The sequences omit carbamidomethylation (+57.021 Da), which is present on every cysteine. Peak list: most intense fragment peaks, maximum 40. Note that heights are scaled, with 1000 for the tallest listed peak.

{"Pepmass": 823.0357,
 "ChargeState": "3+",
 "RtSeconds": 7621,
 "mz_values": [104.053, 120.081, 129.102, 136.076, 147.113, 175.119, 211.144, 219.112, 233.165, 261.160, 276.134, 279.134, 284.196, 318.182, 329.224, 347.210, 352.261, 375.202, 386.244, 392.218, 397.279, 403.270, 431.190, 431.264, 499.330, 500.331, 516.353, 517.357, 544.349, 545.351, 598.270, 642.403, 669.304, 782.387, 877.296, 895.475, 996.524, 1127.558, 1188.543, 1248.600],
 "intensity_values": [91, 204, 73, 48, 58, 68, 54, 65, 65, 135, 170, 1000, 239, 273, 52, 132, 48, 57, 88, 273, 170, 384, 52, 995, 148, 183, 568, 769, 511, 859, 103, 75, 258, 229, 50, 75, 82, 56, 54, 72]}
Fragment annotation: 175.119 y1; 598.270 y4; 669.304 y5; 782.387 y6; 895.475 y7; 996.524 y8; 1127.558 y9; 219.112 b2; 276.134 b3; 375.202 b4; 347.210 a4; 104.053 M immonium; 120.081 F immonium; 136.076 Y immonium
Top hit: AFGVPCEYDETAMTLLAEMYR (very strong, 99%)
Modified residues: only the fixed ones; Neutral mass: 2466.085 Da; Order taken from the database: A1-F2, P5-A12, E18-Y20

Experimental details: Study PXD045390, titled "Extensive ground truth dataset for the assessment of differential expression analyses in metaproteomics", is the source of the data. Proteolytic enzyme: trypsin. Spectra were recorded on Orbitrap Exploris 480 using HCD fragmentation.